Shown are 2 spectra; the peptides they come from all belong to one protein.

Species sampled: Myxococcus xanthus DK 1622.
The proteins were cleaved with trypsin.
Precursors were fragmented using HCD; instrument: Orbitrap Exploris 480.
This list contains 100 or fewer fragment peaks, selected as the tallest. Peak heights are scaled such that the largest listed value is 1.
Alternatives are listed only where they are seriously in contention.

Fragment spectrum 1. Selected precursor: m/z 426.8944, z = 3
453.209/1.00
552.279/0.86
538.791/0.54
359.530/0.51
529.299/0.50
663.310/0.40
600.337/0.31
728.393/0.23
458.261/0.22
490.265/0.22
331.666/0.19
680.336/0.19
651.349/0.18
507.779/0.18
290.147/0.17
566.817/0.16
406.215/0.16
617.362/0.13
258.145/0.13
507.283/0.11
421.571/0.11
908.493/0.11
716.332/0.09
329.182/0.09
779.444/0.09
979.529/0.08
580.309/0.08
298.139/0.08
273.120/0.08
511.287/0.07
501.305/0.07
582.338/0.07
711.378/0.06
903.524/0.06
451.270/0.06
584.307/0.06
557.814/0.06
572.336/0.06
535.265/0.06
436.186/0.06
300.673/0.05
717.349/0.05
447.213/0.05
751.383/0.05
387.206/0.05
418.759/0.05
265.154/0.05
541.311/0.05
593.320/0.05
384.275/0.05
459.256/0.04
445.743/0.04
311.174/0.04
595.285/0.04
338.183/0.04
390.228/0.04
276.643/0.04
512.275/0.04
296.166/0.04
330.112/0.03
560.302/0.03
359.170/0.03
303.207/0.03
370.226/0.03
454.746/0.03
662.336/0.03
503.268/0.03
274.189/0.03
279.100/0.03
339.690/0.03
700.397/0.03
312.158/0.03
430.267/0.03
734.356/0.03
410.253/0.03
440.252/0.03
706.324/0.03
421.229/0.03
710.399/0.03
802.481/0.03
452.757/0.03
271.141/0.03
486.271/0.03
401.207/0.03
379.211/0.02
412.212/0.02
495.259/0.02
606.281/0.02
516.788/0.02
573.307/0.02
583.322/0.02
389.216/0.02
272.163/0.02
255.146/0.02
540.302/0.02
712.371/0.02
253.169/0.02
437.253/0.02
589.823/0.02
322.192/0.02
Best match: TTPAEKAEIYR
Estimated confidence: almost certain, 99%
Identified fragments:
y_2 +YR 338.183
y_3 +I 451.270
y_4 +E 580.309
y_5 +A 651.349
y_6 +K 779.444
y_6++ 390.228
y_7 +E 908.493
y_7++ 454.746
y_8 +A 979.529
y_8++ 490.265
y_9++ +P 538.791
y_9+++ 359.530
y_7-H2O++ 445.743
a_3 272.163

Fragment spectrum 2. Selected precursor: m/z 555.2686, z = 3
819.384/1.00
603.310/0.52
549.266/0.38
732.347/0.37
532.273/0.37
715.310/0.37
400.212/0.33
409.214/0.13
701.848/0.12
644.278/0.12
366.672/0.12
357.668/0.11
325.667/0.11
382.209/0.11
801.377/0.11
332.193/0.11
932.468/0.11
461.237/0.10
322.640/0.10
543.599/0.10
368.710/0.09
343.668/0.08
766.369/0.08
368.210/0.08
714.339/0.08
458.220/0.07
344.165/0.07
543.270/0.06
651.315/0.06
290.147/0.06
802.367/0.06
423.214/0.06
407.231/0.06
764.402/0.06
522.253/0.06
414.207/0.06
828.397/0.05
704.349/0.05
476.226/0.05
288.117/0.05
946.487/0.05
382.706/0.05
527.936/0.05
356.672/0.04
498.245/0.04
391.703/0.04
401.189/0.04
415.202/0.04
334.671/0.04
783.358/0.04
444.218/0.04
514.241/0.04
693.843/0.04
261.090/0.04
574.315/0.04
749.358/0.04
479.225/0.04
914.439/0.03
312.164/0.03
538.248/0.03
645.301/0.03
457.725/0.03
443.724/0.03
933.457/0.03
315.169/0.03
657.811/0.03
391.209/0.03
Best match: QQKEM[+15.9949]ALSEAAENAK
Estimated confidence: almost certain, 99%
Identified fragments:
y_3 +NAK 332.193
y_4 +E 461.237
y_5 +A 532.273
y_6 +A 603.310
y_8 +SE 819.384
y_13++ 704.349
b_6 732.347
b_6++ 366.672
b_7++ +L 423.214
y_3-NH3 315.169
y_7-H2O 714.339
y_8-H2O 801.377
y_8-NH3 802.367
y_8-H2O++ 401.189
b_5-NH3 644.278
b_5-NH3++ 322.640
b_6-NH3 715.310
b_6-H2O++ 357.668
b_7-NH3 828.397
b_7-H2O++ 414.207
b_8-H2O 914.439
b_8-H2O++ 457.725
b_8-NH3++ 458.220
b_9-H2O++ 522.253
b_12-H2O++ 657.811
prec-H2O+++ 549.266
int. SEA 288.117

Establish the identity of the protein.
Tetratricopeptide repeat protein (MXAN_4208, Q1D4P0).

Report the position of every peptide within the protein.
TTPAEKAEIYR (95-105), QQKEMALSEAAENAK (200-214).

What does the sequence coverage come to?
10% of the protein: 26 of 261 residues.